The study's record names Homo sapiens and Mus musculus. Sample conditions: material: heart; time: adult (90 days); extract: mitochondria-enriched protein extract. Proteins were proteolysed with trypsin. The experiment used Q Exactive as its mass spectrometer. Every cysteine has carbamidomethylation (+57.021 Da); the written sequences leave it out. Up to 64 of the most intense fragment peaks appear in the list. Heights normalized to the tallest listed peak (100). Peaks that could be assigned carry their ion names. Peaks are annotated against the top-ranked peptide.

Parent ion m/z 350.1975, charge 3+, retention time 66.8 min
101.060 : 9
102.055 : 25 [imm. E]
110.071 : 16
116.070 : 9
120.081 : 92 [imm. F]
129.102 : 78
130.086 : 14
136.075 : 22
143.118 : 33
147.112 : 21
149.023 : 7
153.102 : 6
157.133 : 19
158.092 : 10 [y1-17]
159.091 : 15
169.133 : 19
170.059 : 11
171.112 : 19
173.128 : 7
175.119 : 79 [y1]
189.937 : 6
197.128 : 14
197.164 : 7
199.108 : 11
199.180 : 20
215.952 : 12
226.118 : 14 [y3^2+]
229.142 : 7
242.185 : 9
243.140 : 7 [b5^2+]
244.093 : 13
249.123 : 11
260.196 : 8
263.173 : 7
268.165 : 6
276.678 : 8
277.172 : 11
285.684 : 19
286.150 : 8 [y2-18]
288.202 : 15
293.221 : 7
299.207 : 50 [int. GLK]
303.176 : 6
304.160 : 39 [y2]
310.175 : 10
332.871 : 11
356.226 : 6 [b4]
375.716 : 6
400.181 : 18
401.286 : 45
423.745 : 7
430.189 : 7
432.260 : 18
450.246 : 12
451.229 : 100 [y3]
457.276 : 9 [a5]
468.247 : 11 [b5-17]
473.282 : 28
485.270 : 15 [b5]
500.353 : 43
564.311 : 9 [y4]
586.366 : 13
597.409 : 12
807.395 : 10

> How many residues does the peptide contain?
It contains 9 residues.

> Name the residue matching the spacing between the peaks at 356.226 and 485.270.
The spacing of 129.044 matches glutamate (E), whose residue mass is 129.043.

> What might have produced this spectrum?
GGLKELFER
Certainty: 98%

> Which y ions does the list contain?
y1, y2, y3 and y4.

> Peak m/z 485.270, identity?
m/z 485.270 = b5; the first 5 residues (GGLKE), charge 1+.